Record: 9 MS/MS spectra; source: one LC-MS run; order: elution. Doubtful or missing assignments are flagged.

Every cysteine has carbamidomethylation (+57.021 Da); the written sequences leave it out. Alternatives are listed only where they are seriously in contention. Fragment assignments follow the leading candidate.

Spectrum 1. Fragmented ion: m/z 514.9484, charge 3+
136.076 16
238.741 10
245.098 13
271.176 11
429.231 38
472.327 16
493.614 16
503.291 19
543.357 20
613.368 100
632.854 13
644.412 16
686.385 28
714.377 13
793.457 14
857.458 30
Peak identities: 613.368: y5, 429.231: y7^2+, 857.458: y7, 686.385: b7, 493.614: p-64^3+, 793.457: y7-64, 245.098: int PM[Oxidation]
Ranking: {"SKGNVVTPM[Oxidation]PLVER": "60%", "none of these": "40%"}

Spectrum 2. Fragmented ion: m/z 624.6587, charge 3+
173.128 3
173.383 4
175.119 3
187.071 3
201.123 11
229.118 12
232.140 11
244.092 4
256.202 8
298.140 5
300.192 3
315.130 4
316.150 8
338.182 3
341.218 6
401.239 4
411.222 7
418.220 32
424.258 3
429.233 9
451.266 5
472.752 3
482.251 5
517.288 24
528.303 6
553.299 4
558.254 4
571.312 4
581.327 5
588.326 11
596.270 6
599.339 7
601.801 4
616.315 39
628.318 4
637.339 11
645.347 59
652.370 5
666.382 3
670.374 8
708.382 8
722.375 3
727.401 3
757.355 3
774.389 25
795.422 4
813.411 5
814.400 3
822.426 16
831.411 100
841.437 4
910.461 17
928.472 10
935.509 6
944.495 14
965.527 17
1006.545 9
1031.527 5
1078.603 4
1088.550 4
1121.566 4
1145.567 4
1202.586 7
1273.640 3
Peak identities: 831.411: y8, 645.347: y6, 418.220: y3, 774.389: y7, 517.288: y4, 910.461: b11-18, 822.426: y18^2+, 944.495: y9, 229.118: b2, 588.326: y5, 201.123: a2, 232.140: y2, 928.472: b11, 429.233: b4, 316.150: b3, 670.374: b7, 411.222: b4-18, 599.339: b6, 1202.586: y13, 528.303: b5, 298.140: b3-18, 652.370: b7-18, 1031.527: y10, 581.327: b6-18, 841.437: b10, 628.318: y6-17, 1145.567: y12, 601.801: y13^2+, 401.239: a4, 1088.550: y11, 757.355: y7-17, 727.401: b8, 175.119: y1, 300.192: int SIV, 187.071: int GE, 1273.640: y14, 472.752: y9^2+, 722.375: y16^2+
Ranking: {"VESIVAAGGGSLGEGAVWGR": "99%"}
Explained intensity: 73%
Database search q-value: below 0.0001
From protein: Small ribosomal subunit protein bS6 (rpsF, A0A0D8FV68)
Likely interfering peptide: QDALNAWIYR, 2+, precursor 625.32. Ions: 244.092: b2, 315.130: b3, 338.182: y2, 451.266: y3, 708.382: y5, 935.509: y7, 1006.545: y8, 1121.566: y9

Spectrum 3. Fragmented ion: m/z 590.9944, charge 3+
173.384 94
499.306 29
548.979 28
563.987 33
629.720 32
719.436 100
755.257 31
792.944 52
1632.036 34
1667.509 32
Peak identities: 719.436: y13^2+, 792.944: y14^2+, 499.306: y9^2+
Ranking: {"WM[Oxidation]VLIDAVAQSPIRR": "60%", "none of these": "40%"}

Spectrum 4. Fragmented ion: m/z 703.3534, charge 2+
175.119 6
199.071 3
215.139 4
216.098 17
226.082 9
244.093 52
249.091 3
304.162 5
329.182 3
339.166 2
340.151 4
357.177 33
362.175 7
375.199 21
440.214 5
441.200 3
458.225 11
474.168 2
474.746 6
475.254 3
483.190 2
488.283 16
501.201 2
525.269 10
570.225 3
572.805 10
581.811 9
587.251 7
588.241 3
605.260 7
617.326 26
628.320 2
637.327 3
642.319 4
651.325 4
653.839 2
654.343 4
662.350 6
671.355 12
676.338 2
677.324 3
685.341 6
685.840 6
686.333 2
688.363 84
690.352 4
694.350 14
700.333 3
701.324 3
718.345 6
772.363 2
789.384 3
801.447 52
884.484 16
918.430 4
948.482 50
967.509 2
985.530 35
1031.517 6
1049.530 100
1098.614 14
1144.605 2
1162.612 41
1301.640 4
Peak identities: 1049.530: y9, 688.363: y6, 801.447: y7, 244.093: b2, 948.482: y8, 1162.612: y10, 985.530: y9-64, 357.177: b3, 617.326: y5, 375.199: y3, 216.098: a2, 488.283: y4, 884.484: y8-64, 694.350: p-18^2+, 1098.614: y10-64, 671.355: p-64^2+, 458.225: b4, 525.269: y9^2+, 572.805: y10-18^2+, 581.811: y10^2+, 226.082: b2-18, 587.251: b5-18, 605.260: b5, 362.175: int LTM[Oxidation], 175.119: y1, 474.746: y8^2+, 718.345: b6, 1031.517: b9, 304.162: y2, 440.214: b4-18, 690.352: a6, 215.139: int LT, 918.430: b8, 654.343: b6-64, 340.151: b3-17, 249.091: int TM[Oxidation], 637.327: y11-18^2+, 701.324: b6-17, 700.333: b6-18, 441.200: b4-17, 789.384: b7, 329.182: a3, 967.509: b9-64, 339.166: b3-18, 1144.605: y10-18, 772.363: b7-17
Ranking: {"NELTM[Oxidation]IAEIAER": "99%"}
Explained intensity: 92%
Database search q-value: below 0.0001
From protein: cysteine-S-conjugate beta-lyase (patB, A0A0D8FX10)

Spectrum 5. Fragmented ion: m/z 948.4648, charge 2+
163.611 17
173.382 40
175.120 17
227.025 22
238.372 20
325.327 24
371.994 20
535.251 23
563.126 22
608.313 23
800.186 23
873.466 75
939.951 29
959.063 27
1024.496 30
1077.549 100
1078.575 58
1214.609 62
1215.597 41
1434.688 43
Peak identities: 1077.549: y10, 873.466: y8, 1214.609: y11, 1434.688: y13, 939.951: p-17^2+, 175.120: y1
Ranking: {"SNFLGYHGFPAVICASR": "90%"}
Explained intensity: 46%
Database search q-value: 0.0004
From protein: Methionine aminopeptidase (map, A0A0D8FXP9)

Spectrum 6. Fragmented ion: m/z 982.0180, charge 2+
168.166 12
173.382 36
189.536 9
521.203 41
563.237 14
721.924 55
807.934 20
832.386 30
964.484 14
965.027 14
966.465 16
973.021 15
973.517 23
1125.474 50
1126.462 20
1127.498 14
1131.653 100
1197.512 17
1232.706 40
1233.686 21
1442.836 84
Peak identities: 1131.653: y10, 1442.836: y13, 721.924: y13^2+, 521.203: b5, 1232.706: y11, 832.386: b8, 973.517: p-17^2+, 973.021: p-18^2+
Ranking: {"FSNGDPLTPADVVFSLKR": "60%", "none of these": "40%"}

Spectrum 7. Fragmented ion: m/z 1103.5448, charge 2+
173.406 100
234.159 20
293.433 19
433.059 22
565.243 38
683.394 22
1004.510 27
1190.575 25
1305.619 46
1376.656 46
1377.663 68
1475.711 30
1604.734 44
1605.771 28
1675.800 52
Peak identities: 1377.663: y13 13C, 1675.800: y16, 1305.619: y12, 1376.656: y13, 1604.734: y15, 565.243: y5, 1475.711: y14, 1004.510: y9, 1190.575: y11
Ranking: {"AIGAAFAEVADADQVIVGSDMR": "90%"}
Explained intensity: 64%
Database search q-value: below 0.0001
From protein: Phosphomannomutase/phosphoglucomutase (algC, A0A0D8FVV0)

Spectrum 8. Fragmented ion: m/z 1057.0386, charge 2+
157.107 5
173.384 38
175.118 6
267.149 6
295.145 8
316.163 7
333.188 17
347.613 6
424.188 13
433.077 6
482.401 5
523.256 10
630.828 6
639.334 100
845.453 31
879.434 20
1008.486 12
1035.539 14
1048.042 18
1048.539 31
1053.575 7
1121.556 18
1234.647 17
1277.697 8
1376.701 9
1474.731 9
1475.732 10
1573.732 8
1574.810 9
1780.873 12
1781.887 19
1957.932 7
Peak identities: 639.334: y12^2+, 845.453: y16^2+, 1048.539: p-17^2+, 879.434: y9, 1781.887: b16 13C, 1121.556: y11, 1048.042: p-18^2+, 333.188: y3, 1234.647: b10, 424.188: b3, 1008.486: y10, 1780.873: b16, 523.256: b4, 1475.732: y14-17 13C, 1474.731: y14-17, 295.145: b2, 316.163: y3-17, 175.118: y1, 267.149: a2, 630.828: y12-17^2+, 157.107: y1-18
Ranking: {"FFEVVVDRLEAAGFAETGR": "99%"}
Explained intensity: 76%
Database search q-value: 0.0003
From protein: Glucose-6-phosphate 1-dehydrogenase (zwf1, A0A0D8FXE6)

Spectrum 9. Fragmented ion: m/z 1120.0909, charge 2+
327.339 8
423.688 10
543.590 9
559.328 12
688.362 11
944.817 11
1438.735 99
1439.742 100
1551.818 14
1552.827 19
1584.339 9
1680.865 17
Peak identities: 1439.742: y13 13C, 1438.735: y13, 1552.827: y14 13C, 1680.865: y15, 1551.818: y14, 559.328: b5, 688.362: b6
Ranking: {"LAQFVELPFTSASAEFNVLR": "60%", "none of these": "40%"}

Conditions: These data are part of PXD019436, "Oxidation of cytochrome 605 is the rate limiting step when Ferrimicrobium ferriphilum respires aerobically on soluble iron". Species: Ferrimicrobium acidiphilum DSM 19497. The sample: strain: DSM 19497; material: cells. For digestion, trypsin was used. Which instrument and fragmentation? Orbitrap Fusion and HCD.